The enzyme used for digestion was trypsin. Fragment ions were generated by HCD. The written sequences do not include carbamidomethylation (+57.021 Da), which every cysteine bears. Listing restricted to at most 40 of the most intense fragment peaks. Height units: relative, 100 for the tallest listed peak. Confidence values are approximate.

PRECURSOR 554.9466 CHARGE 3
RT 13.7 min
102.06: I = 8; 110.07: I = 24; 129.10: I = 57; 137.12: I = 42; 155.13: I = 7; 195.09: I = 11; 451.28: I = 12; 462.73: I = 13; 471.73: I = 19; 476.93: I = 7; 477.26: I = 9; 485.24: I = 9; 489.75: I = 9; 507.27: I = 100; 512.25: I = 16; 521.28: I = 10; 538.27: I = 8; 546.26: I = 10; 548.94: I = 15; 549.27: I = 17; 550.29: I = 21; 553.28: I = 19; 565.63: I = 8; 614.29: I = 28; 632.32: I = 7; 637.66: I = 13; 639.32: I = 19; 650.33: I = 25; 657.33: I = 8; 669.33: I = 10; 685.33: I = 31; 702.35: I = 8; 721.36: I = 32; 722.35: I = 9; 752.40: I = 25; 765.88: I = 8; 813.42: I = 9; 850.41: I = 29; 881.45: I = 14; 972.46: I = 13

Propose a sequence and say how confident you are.
RAQEEAKEAEMSRK [0.99]

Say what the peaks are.
ion	m/z
imm. E	102.06
y1-H2O	129.10
b8-H2O^2+	462.73
b8^2+	471.73
b4	485.24
y8^2+	489.75
y4	521.28
prec-H2O^3+	548.94
prec-NH3^3+	549.27
b5	614.29
y5-H2O	632.32
y5	650.33
a6	657.33
b6	685.33
y6	721.36
b7	813.42
y7	850.41

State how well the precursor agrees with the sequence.
Taking 554.9458 as the calculated m/z, the error equals +1.5 ppm.

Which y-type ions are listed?
y4, y5, y6, y7 and y8.